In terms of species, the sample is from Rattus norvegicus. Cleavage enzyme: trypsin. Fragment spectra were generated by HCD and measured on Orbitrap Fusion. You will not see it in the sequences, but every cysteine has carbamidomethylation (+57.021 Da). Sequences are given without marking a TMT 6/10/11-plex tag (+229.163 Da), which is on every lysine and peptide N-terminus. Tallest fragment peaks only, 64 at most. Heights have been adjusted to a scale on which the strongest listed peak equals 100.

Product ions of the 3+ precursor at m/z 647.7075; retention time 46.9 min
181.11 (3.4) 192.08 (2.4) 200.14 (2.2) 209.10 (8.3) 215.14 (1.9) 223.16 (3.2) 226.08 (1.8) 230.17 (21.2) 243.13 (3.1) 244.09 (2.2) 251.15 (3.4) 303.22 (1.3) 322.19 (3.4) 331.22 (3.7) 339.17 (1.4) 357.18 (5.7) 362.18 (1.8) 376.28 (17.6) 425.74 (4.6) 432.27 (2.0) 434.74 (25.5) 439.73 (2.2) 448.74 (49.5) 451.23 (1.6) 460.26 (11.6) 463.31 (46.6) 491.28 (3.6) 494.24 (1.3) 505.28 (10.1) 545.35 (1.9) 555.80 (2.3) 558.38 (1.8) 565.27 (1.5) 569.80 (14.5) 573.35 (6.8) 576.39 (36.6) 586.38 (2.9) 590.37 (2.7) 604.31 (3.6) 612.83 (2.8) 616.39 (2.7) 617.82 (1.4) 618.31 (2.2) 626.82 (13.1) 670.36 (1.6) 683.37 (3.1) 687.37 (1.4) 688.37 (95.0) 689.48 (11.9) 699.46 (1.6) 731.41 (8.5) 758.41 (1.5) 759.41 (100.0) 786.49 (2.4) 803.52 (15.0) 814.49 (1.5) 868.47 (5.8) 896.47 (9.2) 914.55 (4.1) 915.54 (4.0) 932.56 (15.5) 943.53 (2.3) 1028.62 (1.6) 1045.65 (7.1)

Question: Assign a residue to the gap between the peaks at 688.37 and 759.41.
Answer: Spacing 71.04 -> alanine (A), residue mass 71.04.

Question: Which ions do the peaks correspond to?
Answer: y1 +K = 376.28; y2 +S = 463.31; y3 +L = 576.39; y4 +L = 689.48; y5 +N = 803.52; y6 +E = 932.56; y7 +L = 1045.65; b1 +T = 331.22; b2 +E = 460.26; b3 +L = 573.35; b4 +D = 688.37; b5 +A = 759.41; b6 +H = 896.47; b6 2+ = 448.74; b7 2+ +L = 505.28; b8 2+ +E = 569.80; b9 2+ +N = 626.82; b10 2+ +L = 683.37; y2-H2O 2+ = 223.16; y3-H2O = 558.38; y5-NH3 = 786.49; y6-H2O = 914.55; y6-NH3 = 915.54; y7-NH3 = 1028.62; b4-H2O = 670.36; b6-H2O 2+ = 439.73; b9-H2O 2+ = 617.82; b9-NH3 2+ = 618.31; a1 = 303.22; a2 = 432.27; a3 = 545.35; a5 = 731.41; a6 = 868.47; internal AH-CO = 181.11; internal AH = 209.10; internal EL-CO = 215.14; internal EN-H2O = 226.08; internal EL = 243.13; internal EN = 244.09; internal HL = 251.15; internal AHL = 322.19; internal LEN-H2O = 339.17; internal LEN = 357.18; internal AHLE = 451.23; internal HLEN = 494.24; tag ion = 230.17

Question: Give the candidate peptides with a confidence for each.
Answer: TELDAHLENLLSK - 0.99

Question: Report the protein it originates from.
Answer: Endophilin-B1 (Sh3glb1, Q6AYE2), residues 36 to 48.

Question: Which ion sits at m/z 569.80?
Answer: m/z 569.80 = b8 2+; the first 8 residues (TELDAHLE), charge 2+.

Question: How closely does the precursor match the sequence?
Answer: Error +1.1 ppm vs. calculated m/z 647.7068.

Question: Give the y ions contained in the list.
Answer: y1, y2, y3, y4, y5, y6 and y7.